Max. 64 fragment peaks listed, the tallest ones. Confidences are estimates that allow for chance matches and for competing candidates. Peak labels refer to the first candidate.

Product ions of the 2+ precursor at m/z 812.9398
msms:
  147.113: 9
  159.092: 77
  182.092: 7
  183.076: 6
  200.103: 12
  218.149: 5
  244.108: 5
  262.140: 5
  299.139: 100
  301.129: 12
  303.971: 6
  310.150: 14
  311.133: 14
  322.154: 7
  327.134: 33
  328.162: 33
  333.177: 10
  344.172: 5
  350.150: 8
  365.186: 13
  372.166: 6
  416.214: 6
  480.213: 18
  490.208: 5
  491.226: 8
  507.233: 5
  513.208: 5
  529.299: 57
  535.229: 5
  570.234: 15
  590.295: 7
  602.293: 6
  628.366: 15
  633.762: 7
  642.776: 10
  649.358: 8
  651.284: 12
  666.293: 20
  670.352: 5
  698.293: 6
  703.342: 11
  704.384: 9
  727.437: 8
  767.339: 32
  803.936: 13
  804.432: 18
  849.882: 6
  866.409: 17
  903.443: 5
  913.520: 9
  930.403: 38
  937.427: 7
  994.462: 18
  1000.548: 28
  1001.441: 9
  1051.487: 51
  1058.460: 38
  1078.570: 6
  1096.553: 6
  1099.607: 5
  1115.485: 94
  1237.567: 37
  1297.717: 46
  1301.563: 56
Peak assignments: y1 147.113 | y2 262.140 | y3 333.177 | y5 529.299 | y6 628.366 | y7 727.437 | y8 913.520 | y9 1000.548 | y10 1099.607 | y12 1297.717 | y12^2 649.358 | b2 200.103 | b3 328.162 | y13-18^2 704.384 | b2-18 182.092 | b2-17 183.076 | b3-18 310.150 | b3-17 311.133 | b10-18 1078.570 | prec-18^2 803.936 | prec-17^2 804.432 | internal PTVSWV 670.352 | imm. W 159.092
Candidates, best first:
#1 QAQPTVSWVVPVADK | 99%
Mods: none
Chemical formula: C74H117N19O22
Calculated monoisotopic mass: 1623.8621 Da
Error: +1.8 ppm
Explained intensity: 35%
Cleavages seen: 11 of 14
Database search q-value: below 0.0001
Species: Bos taurus
Precursor neutral mass: 1623.865 Da

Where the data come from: Species of origin: Bos taurus. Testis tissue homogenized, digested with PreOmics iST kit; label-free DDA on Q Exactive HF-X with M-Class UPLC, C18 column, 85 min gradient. Digestion of the proteins employed trypsin. The data were collected using HCD fragmentation.